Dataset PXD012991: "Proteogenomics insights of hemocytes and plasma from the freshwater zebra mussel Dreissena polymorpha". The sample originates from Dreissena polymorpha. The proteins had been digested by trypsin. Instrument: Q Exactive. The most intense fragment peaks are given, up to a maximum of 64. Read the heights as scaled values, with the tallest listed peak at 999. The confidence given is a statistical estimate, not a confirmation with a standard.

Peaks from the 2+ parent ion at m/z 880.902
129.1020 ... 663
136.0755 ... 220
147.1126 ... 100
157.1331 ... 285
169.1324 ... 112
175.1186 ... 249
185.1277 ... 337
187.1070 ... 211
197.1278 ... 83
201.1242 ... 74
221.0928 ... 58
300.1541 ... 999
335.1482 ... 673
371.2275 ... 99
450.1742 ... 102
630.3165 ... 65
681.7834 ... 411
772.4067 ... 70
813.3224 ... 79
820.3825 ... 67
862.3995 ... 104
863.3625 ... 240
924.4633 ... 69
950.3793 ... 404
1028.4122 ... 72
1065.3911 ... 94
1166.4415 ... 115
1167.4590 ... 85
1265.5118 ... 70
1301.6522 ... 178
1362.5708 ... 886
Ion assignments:
* 175.1186 = y1+ +R
* 335.1482 = y2+ +C(+57.02)
* 450.1742 = y3+ +D
* 813.3224 = y6+ +TFD
* 950.3793 = y7+ +H
* 1065.3911 = y8+ +D
* 1166.4415 = y9+ +T
* 1265.5118 = y10+ +V
* 1362.5708 = y11+ +P
* 681.7834 = y11++
* 185.1277 = b2+ +AL
* 300.1541 = b3+ +D
* 157.1331 = a2+
* 169.1324 = internal-VP-CO
* 197.1278 = internal-VP
* 201.1242 = internal-VT
Leading candidate: ALDVPVTDHTFDDC(+57.02)R
Confidence in the match: confident, 99%
Mods: carbamidomethylation on C14
Molecular formula: C74H113N21O27S
Share of listed intensity explained: 68%
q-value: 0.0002
Species: Dreissena polymorpha
Precursor neutral mass: 1759.789 Da